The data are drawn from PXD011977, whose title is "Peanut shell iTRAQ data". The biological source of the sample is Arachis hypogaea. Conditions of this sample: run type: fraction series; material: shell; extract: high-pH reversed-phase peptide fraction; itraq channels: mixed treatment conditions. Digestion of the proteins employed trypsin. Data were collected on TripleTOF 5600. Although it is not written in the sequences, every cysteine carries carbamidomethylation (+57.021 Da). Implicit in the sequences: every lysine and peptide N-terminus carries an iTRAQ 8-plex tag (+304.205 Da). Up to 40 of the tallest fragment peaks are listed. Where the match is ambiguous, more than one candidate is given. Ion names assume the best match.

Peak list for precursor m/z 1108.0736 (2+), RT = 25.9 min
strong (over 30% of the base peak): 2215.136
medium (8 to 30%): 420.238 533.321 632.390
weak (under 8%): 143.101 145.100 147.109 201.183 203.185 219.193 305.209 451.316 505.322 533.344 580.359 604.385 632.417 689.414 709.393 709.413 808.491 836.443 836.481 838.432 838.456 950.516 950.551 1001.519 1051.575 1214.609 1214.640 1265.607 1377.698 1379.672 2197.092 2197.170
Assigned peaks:
y(1)+	451.316
y(2)+	580.359
y(3)+	709.413
y(4)+	838.456
y(5)+	1001.519
y(7)+	1265.607
y(8)+	1379.672
b(1)+	420.238
b(2)+	533.321
b(3)+	632.390
b(4)+	689.414
b(5)+	836.481
b(6)+	950.516
b(7)+	1051.575
b(8)+	1214.640
b(9)+	1377.698
a(2)+	505.322
a(5)+	808.491
prec+	2215.136
Potential peptides:
* DIVGFNTYYEEEK | 99%
Molecular formula: C87[13C]14H151N21[15N]2O32; Monoisotopic mass: 2214.1306 Da; Cleavages seen: 12 of 12; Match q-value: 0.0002; Source protein: Uncharacterized protein (Ahy_A04g017068, A0A445D9V5); Location: 357-369; Protein's organism: Arachis hypogaea; Precursor neutral mass: 2214.133 Da; Residues whose order the peaks leave open: none